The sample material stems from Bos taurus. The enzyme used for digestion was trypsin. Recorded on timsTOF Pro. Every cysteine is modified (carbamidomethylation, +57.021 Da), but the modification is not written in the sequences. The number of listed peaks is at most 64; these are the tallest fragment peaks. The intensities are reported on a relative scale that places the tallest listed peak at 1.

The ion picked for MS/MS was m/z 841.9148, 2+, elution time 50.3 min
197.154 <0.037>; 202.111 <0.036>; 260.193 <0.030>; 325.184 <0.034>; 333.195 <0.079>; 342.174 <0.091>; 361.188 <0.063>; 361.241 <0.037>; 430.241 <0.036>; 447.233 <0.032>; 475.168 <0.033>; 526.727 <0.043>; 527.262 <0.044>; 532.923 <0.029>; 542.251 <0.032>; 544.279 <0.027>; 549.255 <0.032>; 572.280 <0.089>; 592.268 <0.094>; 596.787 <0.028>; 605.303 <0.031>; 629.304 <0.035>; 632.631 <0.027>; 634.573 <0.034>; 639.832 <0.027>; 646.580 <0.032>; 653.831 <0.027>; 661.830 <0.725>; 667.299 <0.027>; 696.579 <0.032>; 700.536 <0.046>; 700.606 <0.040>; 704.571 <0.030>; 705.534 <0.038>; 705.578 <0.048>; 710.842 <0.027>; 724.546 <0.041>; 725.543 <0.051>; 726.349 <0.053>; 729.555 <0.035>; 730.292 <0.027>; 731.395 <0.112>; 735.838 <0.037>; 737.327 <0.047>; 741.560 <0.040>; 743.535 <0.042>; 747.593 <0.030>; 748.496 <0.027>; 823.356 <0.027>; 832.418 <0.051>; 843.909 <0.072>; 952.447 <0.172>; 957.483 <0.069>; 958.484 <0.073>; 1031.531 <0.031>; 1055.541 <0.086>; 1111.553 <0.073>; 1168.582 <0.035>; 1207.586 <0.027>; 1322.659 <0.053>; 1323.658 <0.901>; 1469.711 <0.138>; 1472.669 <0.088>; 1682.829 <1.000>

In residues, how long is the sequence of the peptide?
The peptide has 18 residues.

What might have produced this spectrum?
VGGFPGGGPPEPGSETLK [99%]

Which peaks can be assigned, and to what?
260.193 y2; 361.188 b4; 361.241 y3; 572.280 b7; 629.304 b8; 661.830 y14²⁺; 726.349 b9; 731.395 y7; 952.447 b11; 957.483 y9; 958.484 y9 13C; 1111.553 y11; 1168.582 y12; 1207.586 y13-H2O; 1322.659 y14; 1469.711 y15; 1682.829 p